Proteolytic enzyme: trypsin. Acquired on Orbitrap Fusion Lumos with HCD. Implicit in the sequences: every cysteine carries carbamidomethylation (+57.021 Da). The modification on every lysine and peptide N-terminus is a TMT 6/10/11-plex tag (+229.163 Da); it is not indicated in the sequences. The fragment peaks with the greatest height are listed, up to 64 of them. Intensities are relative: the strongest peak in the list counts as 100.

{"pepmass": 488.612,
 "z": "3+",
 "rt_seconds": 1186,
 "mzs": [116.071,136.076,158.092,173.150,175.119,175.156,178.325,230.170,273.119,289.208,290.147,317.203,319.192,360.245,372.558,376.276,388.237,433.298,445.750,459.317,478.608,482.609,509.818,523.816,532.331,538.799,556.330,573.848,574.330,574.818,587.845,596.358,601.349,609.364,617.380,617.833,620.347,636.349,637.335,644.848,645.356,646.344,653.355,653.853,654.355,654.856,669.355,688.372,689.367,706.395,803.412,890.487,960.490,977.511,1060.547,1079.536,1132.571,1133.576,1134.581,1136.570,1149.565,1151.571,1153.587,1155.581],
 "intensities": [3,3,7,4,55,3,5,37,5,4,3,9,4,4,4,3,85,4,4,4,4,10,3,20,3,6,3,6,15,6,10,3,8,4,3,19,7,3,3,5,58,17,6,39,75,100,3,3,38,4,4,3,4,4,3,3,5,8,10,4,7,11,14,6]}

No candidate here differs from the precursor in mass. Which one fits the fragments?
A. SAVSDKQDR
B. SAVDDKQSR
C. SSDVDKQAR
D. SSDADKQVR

SAVSDKQDR, option A.

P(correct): 0.99
Explained peaks:
- y1-NH3+, 158.092
- y1+, 175.119
- intact tag, 230.170
- y2-NH3+, 273.119
- a1+, 289.208
- y2+, 290.147
- b1+, 317.203
- a2+, 360.245
- b2+, 388.237
- y5++, 445.750
- a3+, 459.317
- parent-H2O+++, 482.609
- b6++, 523.816
- y7++, 538.799
- b4-H2O+, 556.330
- b7++, 587.845
- internal DKQ, 601.349
- b8-H2O++, 636.349
- b8++, 645.356
- b5+, 689.367
- y5+, 890.487
- y6-NH3+, 960.490
- y6+, 977.511